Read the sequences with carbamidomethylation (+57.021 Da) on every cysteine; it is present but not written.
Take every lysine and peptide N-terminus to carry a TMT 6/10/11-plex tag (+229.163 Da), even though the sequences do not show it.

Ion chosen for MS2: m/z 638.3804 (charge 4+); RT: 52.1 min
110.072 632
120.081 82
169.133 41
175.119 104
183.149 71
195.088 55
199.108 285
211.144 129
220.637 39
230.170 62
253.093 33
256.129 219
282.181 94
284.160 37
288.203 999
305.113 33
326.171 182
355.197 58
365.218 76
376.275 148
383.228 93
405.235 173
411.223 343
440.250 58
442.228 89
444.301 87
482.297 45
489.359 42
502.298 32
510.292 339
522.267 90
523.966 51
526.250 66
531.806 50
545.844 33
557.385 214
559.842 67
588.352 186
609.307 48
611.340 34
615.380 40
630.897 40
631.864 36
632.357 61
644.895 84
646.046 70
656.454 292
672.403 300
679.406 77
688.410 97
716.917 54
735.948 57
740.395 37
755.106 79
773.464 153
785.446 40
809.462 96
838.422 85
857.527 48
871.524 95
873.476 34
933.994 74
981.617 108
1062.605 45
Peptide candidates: {"TIIVPLDHGISIGPVHGLVDLR": "99%"}
Modifications: only the fixed ones; Molecular formula: C114[13C]4H197N30[15N]O31; Intensity explained: 65%; Bonds covered: 16 of 21; Neutral mass: 2549.492 Da; Residues whose order the peaks leave open: T1-I2, P5-D7, P14-V15, V19-D20
Fragment assignments: 110.07 = imm. H; 175.12 = y1+; 183.15 = int PL-CO; 195.09 = int HG; 211.14 = int PL; 230.17 = tag ion; 253.09 = int DH; 288.20 = y2+; 326.17 = int PLD; 355.20 = int SIGP; 405.24 = y7++; 444.30 = b2+; 502.30 = y4+; 523.97 = y15+++; 531.81 = y10++; 557.39 = b3+; 559.84 = b8++; 588.35 = b9++; 615.38 = y5+; 631.86 = y12++; 632.36 = y18+++; 644.90 = b10++; 646.05 = b17+++; 656.45 = b4+; 672.40 = y6+; 679.41 = b11-H2O++; 688.41 = b11++; 716.92 = y14++; 735.95 = b12-H2O++; 755.11 = b20+++; 773.46 = b13++; 785.45 = y15++; 809.46 = y7+; 871.52 = b15++; 981.62 = b7+; 1062.61 = y10+

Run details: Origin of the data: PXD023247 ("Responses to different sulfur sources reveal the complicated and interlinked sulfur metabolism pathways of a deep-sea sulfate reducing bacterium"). The origin of the sample is Oceanidesulfovibrio marinus. The sample: run type: fraction series; strain: CS1; material: cells. The peptides result from digestion with trypsin. For these measurements the instrument was Q Exactive Plus and fragmentation was done by HCD.